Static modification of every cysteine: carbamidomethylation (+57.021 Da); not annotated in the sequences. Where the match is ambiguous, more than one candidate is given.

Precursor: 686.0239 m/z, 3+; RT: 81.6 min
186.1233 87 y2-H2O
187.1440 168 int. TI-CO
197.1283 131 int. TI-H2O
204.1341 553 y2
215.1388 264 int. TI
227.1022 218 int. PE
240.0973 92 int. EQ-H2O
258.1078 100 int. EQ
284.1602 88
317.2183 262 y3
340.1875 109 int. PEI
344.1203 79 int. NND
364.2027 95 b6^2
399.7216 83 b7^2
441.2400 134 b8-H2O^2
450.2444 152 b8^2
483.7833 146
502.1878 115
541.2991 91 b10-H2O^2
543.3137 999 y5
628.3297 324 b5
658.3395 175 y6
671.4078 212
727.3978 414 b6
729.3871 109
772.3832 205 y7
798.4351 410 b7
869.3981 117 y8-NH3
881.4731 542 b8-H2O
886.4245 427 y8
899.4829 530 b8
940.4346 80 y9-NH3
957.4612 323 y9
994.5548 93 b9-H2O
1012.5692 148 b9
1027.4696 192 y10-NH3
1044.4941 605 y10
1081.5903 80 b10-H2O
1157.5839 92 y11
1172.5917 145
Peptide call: KEIEQVATISANNDPEIGK, probability 99%
Mods: none; Formula: C87H146N24O33; Calculated monoisotopic mass: 2055.0484 Da; Error: +0.7 ppm; Explained intensity: 91%; Backbone bonds with an ion: 12 of 18; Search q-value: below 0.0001; Species: Aquifex aeolicus; Observed mass: 2055.050 Da; Residues whose order the peaks leave open: K1-Q5, P15-E16, G18-K19

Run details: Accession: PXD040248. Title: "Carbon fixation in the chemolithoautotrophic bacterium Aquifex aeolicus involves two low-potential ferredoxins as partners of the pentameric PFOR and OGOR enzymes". The biological source of the sample is Aquifex aeolicus. Recorded for this sample: strain: VF5; material: cells; medium: SME mineral medium with thiosulfate under H2/CO2; time: late exponential phase; extract: total protein extract (5% SDS), S-Trap digestion. The protease here was trypsin. Instrument: Q Exactive; fragmentation: HCD.